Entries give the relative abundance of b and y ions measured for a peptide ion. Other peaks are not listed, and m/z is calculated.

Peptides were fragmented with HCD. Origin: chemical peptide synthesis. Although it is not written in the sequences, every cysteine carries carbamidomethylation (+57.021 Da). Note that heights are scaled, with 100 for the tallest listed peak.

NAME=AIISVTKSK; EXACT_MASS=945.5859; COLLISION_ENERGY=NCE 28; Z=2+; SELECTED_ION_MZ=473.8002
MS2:
147.113, 10.8% <y1>
185.128, 44.0% <b2>
234.145, 4.1% <y2>
298.213, 5.9% <b3>
325.198, 1.7% <y6^2>
362.240, 4.7% <y3>
381.740, 35.0% <y7^2>
385.245, 3.1% <b4>
438.282, 4.7% <y8^2>
463.287, 15.1% <y4>
562.356, 18.8% <y5>
649.388, 93.3% <y6>
762.472, 100.0% <y7>

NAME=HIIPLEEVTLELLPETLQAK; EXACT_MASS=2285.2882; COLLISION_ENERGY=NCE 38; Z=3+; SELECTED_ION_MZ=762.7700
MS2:
147.113, 14.5% <y1>
218.150, 7.5% <y2>
251.150, 16.7% <b2>
352.211, 6.4% <b6^2>
364.234, 39.6% <b3>
393.721, 13.0% <y7^2>
416.732, 9.8% <b7^2>
466.266, 17.4% <b8^2>
516.790, 15.1% <b9^2>
560.340, 13.7% <y5>
574.371, 10.5% <b5>
703.414, 19.3% <b6>
786.436, 100.0% <y7>
832.456, 49.0% <b7>
899.520, 24.0% <y8>
931.525, 22.2% <b8>
1032.572, 13.3% <b9>
1141.646, 10.1% <y10>
1274.699, 19.7% <b11>

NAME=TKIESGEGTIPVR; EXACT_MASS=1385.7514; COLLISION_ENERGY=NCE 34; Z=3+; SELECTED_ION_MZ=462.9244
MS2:
175.119, 19.2% <y1>
186.124, 14.5% <y3^2>
230.150, 8.8% <b2>
242.666, 1.5% <y4^2>
274.187, 6.8% <y2>
343.234, 4.1% <b3>
371.240, 100.0% <y3>
373.190, 1.1% <b7^2>
472.277, 2.8% <b4>
484.324, 14.6% <y4>
559.309, 1.3% <b5>
585.372, 5.5% <y5>
616.330, 3.2% <b6>
642.393, 14.1% <y6>
745.373, 3.0% <b7>
771.436, 0.5% <y7>
802.394, 3.9% <b8>
828.457, 0.4% <y8>
903.442, 5.3% <b9>
915.489, 1.0% <y9>
1044.532, 0.3% <y10>

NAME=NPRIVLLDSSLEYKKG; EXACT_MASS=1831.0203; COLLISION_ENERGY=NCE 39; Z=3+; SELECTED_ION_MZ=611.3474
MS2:
184.606, 2.9% <b3^2>
204.134, 35.6% <y2>
212.103, 3.1% <b2>
241.148, 7.1% <b4^2>
290.682, 11.1% <b5^2>
332.229, 27.6% <y3>
347.224, 6.0% <b6^2>
368.204, 24.3% <b3>
369.213, 7.2% <y6^2>
403.766, 2.3% <b7^2>
412.729, 1.6% <y7^2>
456.245, 5.3% <y8^2>
461.279, 2.1% <b8^2>
481.288, 42.2% <b4>
495.293, 22.4% <y4>
570.301, 1.1% <y10^2>
580.357, 90.4% <b5>
624.335, 16.7% <y5>
693.441, 100.0% <b6>
737.419, 9.9% <y6>
806.525, 13.4% <b7>
824.451, 5.5% <y7>
911.483, 7.3% <y8>
921.552, 28.3% <b8>
1026.510, 8.7% <y9>
1095.616, 7.9% <b10>
1139.594, 2.1% <y10>

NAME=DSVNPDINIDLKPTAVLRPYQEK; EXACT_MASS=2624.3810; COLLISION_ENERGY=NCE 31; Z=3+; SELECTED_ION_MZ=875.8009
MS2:
147.113, 14.9% <y1>
203.066, 26.6% <b2>
302.135, 22.8% <b3>
416.178, 12.7% <b4>
651.364, 30.1% <y11^2>
664.330, 13.4% <y5>
715.412, 11.2% <y12^2>
771.954, 17.3% <y13^2>
820.431, 7.8% <y6>
829.467, 18.8% <y14^2>
886.009, 11.4% <y15^2>
933.515, 4.5% <y7>
943.031, 27.7% <y16^2>
999.573, 19.9% <y17^2>
1057.086, 13.8% <y18^2>
1103.621, 5.0% <y9>
1105.613, 100.0% <y19^2>
1162.634, 20.3% <y20^2>
1301.721, 75.2% <y11>
1429.816, 10.5% <y12>
1542.900, 8.3% <y13>
1657.927, 7.6% <y14>

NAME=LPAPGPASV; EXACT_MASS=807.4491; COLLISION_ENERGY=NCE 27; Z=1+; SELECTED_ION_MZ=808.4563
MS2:
205.118, 0.2% <y2>
211.144, 1.4% <b2>
282.181, 0.7% <b3>
373.208, 5.3% <y4>
379.234, 1.7% <b4>
430.230, 2.4% <y5>
436.255, 4.3% <b5>
527.282, 100.0% <y6>
533.308, 0.5% <b6>
598.320, 14.5% <y7>
604.345, 4.8% <b7>
691.377, 4.0% <b8>
695.372, 8.6% <y8>

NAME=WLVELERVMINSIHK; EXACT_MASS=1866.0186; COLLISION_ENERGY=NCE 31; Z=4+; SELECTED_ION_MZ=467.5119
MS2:
142.589, 1.8% <y2^2>
147.113, 14.6% <y1>
284.172, 40.7% <y2>
300.171, 12.6% <b2>
397.256, 10.1% <y3>
399.239, 3.8% <b3>
463.758, 4.9% <b7^2>
484.288, 21.7% <y4>
549.316, 3.1% <y9^2>
598.331, 30.0% <y5>
613.837, 16.4% <y10^2>
670.379, 60.2% <y11^2>
711.415, 4.2% <y6>
734.901, 100.0% <y12^2>
735.892, 28.3% <b12^2>
784.435, 20.3% <y13^2>
926.509, 3.0% <b7>

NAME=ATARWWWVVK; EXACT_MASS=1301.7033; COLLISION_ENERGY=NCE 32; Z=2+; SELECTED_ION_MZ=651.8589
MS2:
147.113, 92.0% <y1>
173.092, 5.6% <b2>
246.181, 88.6% <y2>
345.250, 18.2% <y3>
386.698, 3.7% <b6^2>
400.230, 11.3% <b4>
479.738, 34.6% <b7^2>
529.272, 8.0% <b8^2>
531.329, 9.0% <y4>
565.817, 2.0% <y8^2>
586.310, 9.1% <b5>
616.340, 3.0% <y9^2>
717.408, 3.0% <y5>
772.389, 44.4% <b6>
903.488, 4.3% <y6>
958.468, 86.2% <b7>
1057.537, 100.0% <b8>
1130.626, 2.3% <y8>
1156.605, 39.2% <b9>

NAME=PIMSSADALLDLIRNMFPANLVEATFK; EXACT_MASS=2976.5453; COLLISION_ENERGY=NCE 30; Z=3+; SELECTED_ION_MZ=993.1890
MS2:
147.113, 8.4% <y1>
211.144, 100.0% <b2>
294.181, 12.6% <y2>
342.185, 22.3% <b3>
395.229, 10.8% <y3>
429.217, 12.5% <b4>
466.266, 15.8% <y4>
516.249, 5.1% <b5>
545.301, 4.1% <y10^2>
587.286, 4.3% <b6>
595.309, 14.7% <y5>
694.377, 6.6% <y6>
702.313, 6.9% <b7>
773.350, 5.0% <b8>
805.932, 5.9% <b15^2>
807.461, 4.9% <y7>
819.427, 5.2% <y14^2>
871.452, 3.3% <b16^2>
886.434, 4.6% <b9>
921.504, 3.6% <y8>
932.511, 8.5% <y16^2>
944.987, 1.7% <b17^2>
990.025, 5.5% <y17^2>
992.541, 1.8% <y9>
999.518, 1.5% <b10>
1046.567, 6.0% <y18^2>
1089.594, 28.3% <y10>
1103.109, 4.2% <y19^2>
1114.545, 3.8% <b11>
1138.627, 10.3% <y20^2>
1196.141, 9.5% <y21^2>
1231.659, 7.7% <y22^2>
1236.662, 5.3% <y11>
1275.175, 8.9% <y23^2>
1318.691, 18.3% <y24^2>
1340.713, 3.8% <b13>
1384.212, 22.1% <y25^2>

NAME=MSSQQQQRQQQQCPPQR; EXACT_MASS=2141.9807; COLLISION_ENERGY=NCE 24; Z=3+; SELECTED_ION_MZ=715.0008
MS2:
219.080, 18.8% <b2>
497.283, 67.7% <y4>
615.786, 17.1% <b10^2>
657.314, 35.7% <y5>
663.328, 32.0% <y10^2>
690.288, 17.1% <b6>
727.357, 35.1% <y11^2>
785.372, 24.8% <y6>
791.387, 67.7% <y12^2>
823.860, 31.0% <b13^2>
855.416, 100.0% <y13^2>
913.431, 26.1% <y7>
919.445, 25.4% <y14^2>
962.961, 65.4% <y15^2>
1006.477, 55.0% <y16^2>

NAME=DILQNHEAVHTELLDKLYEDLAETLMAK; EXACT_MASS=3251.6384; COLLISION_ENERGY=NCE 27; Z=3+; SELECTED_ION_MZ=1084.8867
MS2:
147.113, 32.9% <y1>
218.150, 45.5% <y2>
229.118, 44.7% <b2>
342.202, 16.0% <b3>
349.190, 49.6% <y3>
462.274, 14.7% <y4>
563.322, 30.5% <y5>
584.304, 12.5% <b5>
694.334, 31.2% <b12^2>
750.876, 73.6% <b13^2>
762.903, 31.4% <y13^2>
763.402, 56.2% <y7>
807.418, 38.2% <b14^2>
820.416, 18.5% <y14^2>
850.405, 31.1% <b7>
864.931, 59.0% <b15^2>
876.486, 31.2% <y8>
928.979, 38.9% <b16^2>
985.521, 100.0% <b17^2>
991.513, 28.8% <y9>
1020.511, 29.0% <b9>
1048.545, 19.0% <y18^2>
1067.052, 33.1% <b18^2>
1117.075, 17.1% <y19^2>
1120.555, 49.2% <y10>
1131.574, 12.6% <b19^2>
1157.570, 17.7% <b10>
1245.629, 13.6% <b21^2>
1266.649, 18.0% <y22^2>
1283.619, 90.1% <y11>
1345.669, 28.1% <b23^2>
1387.660, 19.7% <b12>
1392.200, 18.8% <y24^2>
1396.703, 71.0% <y12>
1500.744, 13.9% <b13>
1524.798, 20.5% <y13>
1728.855, 17.0% <b15>

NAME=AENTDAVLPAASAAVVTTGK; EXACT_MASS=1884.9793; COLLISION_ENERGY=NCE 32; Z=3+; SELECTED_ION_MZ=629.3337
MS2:
147.113, 26.5% <y1>
201.087, 16.6% <b2>
204.134, 20.6% <y2>
305.182, 31.6% <y3>
315.130, 2.2% <b3>
406.230, 58.9% <y4>
505.298, 63.0% <y5>
536.803, 52.4% <y12^2>
593.346, 2.8% <y13^2>
602.242, 7.7% <b6>
604.366, 68.6% <y6>
675.404, 100.0% <y7>
701.310, 6.8% <b7>
746.441, 51.2% <y8>
814.394, 12.3% <b8>
833.473, 71.3% <y9>
904.510, 43.1% <y10>
975.547, 22.8% <y11>
982.484, 2.8% <b10>
1072.600, 31.8% <y12>

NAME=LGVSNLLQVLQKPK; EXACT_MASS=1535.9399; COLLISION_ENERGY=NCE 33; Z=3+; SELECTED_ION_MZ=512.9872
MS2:
147.113, 5.4% <y1>
171.113, 16.9% <b2>
244.166, 24.3% <y2>
270.181, 3.5% <b3>
307.205, 2.3% <y5^2>
372.261, 15.0% <y3>
420.769, 2.2% <y7^2>
471.256, 12.6% <b5>
477.311, 4.8% <y8^2>
500.319, 12.5% <y4>
533.853, 6.5% <y9^2>
584.340, 17.5% <b6>
590.874, 11.0% <y10^2>
613.403, 28.7% <y5>
634.390, 50.4% <y11^2>
683.924, 30.4% <y12^2>
697.424, 2.7% <b7>
712.435, 100.0% <y13^2>
825.483, 5.7% <b8>
840.530, 33.6% <y7>
924.551, 4.9% <b9>
953.614, 24.4% <y8>
1066.698, 3.7% <y9>
1180.741, 2.9% <y10>
1267.773, 3.1% <y11>